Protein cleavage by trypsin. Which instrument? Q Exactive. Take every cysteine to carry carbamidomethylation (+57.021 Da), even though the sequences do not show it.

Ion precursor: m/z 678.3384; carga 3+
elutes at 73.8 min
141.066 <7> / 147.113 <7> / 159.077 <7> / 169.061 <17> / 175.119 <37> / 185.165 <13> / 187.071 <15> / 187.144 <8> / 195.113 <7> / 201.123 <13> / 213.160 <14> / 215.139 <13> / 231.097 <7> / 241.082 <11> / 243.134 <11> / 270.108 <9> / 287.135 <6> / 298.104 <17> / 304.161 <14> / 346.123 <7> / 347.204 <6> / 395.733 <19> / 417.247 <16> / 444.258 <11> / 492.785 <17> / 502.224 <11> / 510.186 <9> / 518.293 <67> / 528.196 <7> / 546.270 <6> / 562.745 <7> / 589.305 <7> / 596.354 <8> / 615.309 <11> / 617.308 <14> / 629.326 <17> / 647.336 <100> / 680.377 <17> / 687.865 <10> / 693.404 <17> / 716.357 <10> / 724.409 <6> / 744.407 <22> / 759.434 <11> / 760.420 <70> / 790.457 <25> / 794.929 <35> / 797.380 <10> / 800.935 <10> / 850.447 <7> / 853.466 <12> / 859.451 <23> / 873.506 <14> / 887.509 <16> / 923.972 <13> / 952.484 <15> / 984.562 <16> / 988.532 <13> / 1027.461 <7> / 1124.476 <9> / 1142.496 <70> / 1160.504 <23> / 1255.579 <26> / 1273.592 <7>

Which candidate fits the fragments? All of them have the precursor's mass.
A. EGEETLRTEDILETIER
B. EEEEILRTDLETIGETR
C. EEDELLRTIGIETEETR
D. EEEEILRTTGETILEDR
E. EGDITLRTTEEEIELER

A = EGEETLRTEDILETIER. b and y ions that find a matching peak: 17 for A, 2 for B, 2 for C, 2 for D and 7 for E.

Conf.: 99%
Peak labels: 159.077: a2 | 169.061: b2-H2O | 175.119: y1 | 187.071: b2 | 187.144: internal TL-CO | 215.139: internal TL | 231.097: internal ET | 243.134: internal LE | 287.135: y2-NH3 | 298.104: b3-H2O | 304.161: y2 | 346.123: internal TED | 417.247: y3 | 502.224: internal RTED | 518.293: y4 | 528.196: b5-H2O | 629.326: y5-H2O | 647.336: y5 | 687.865: y11²⁺ | 744.407: y12²⁺ | 760.420: y6 | 794.929: y13²⁺ | 797.380: b7-H2O | 850.447: y14-H2O²⁺ | 859.451: y14²⁺ | 873.506: y7 | 923.972: y15²⁺ | 952.484: y16²⁺ | 988.532: y8 | 1027.461: b9-H2O | 1142.496: b10-H2O | 1160.504: b10 | 1255.579: b11-H2O | 1273.592: b11